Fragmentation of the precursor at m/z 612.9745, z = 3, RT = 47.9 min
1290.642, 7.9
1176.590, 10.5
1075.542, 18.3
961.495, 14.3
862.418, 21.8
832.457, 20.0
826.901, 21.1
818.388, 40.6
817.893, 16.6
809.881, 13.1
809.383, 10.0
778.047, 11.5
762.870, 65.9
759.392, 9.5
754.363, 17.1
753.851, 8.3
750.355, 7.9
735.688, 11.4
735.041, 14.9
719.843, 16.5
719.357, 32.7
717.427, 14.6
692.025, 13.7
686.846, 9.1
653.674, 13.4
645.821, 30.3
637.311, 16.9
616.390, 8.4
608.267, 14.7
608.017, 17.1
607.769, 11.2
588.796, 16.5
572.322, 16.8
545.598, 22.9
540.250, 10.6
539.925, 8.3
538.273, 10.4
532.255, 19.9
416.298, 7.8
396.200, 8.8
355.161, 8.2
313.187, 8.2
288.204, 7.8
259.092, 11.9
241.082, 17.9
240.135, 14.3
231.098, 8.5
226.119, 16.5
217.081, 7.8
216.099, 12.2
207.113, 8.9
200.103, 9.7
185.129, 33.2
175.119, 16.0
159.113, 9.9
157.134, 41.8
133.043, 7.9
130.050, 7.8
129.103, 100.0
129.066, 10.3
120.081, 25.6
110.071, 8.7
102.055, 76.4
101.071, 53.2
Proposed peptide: LAQSFNTNEDTAEKLR (prob. 99%)
Modified residues: none | Calculated monoisotopic mass: 1835.9014 Da | Error: +0.2 ppm | Explained intensity: 57% | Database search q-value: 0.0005 | Observed mass: 1835.902 Da | Residues the ladder does not order: T11-E13
Assigned peaks:
m/z 102.055: Imm-E
m/z 762.870: y13++
m/z 101.071: Imm-Q
m/z 157.134: a2
m/z 818.388: y14-NH3++
m/z 185.129: b2
m/z 719.357: y12++
m/z 645.821: y11++
m/z 120.081: Imm-F
m/z 862.418: y15++
m/z 826.901: y14++
m/z 832.457: y7
m/z 1075.542: y9
m/z 754.363: y13-NH3++
m/z 637.311: y11-NH3++
m/z 817.893: y14-H2O++
m/z 588.796: y10++
m/z 175.119: y1
m/z 717.427: y6
m/z 961.495: y8
m/z 216.099: int(QS)
m/z 1176.590: y10
m/z 538.273: y9++
m/z 200.103: int(AQ)
m/z 313.187: b3
m/z 1290.642: y11
m/z 288.204: y2
m/z 416.298: y3
m/z 217.081: int(DT)

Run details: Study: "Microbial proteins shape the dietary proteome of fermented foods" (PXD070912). Recorded for this sample: material: tempeh; extract: SDS lysate, S-Trap tryptic peptides. Protein cleavage by trypsin. The mass spectrometer used was Orbitrap Exploris 480, with HCD as the fragmentation method.